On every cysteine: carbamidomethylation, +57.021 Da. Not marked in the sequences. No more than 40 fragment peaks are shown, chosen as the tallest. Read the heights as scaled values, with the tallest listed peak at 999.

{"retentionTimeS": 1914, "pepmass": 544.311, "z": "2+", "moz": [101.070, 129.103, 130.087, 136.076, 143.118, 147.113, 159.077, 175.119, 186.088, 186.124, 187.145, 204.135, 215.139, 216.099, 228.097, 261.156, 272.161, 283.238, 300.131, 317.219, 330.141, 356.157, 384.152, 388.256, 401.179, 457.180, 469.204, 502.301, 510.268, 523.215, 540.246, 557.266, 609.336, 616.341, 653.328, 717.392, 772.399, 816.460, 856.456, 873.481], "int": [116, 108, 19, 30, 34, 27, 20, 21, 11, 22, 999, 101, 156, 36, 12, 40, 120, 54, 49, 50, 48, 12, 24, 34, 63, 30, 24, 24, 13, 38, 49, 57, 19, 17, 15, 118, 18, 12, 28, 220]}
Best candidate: TLGVTNNAIGK [near certain]
Chemical formula: C46H82N14O16
Calculated monoisotopic mass: 1086.6033 Da
Matched intensity: 78%
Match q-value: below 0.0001
Measured neutral mass: 1086.607 Da
Fragment ions:
| m/z | ion |
|---|---|
| 129.103 | y(1)-H2O |
| 130.087 | y(1)-NH3 |
| 147.113 | y(1) |
| 186.088 | internal NA |
| 186.124 | y(2)-H2O |
| 187.145 | a(2) |
| 204.135 | y(2) |
| 215.139 | b(2) |
| 216.099 | internal TN |
| 272.161 | b(3) |
| 300.131 | internal NNA |
| 317.219 | y(3) |
| 330.141 | internal TNN |
| 388.256 | y(4) |
| 401.179 | internal TNNA |
| 502.301 | y(5) |
| 616.341 | y(6) |
| 717.392 | y(7) |
| 816.460 | y(8) |
| 856.456 | y(9)-NH3 |
| 873.481 | y(9) |

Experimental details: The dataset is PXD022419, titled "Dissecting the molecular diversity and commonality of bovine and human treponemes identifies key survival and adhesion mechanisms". Conditions of this sample: material: cell pellet. The peptides come from proteins digested with trypsin. Spectra were acquired on Q Exactive.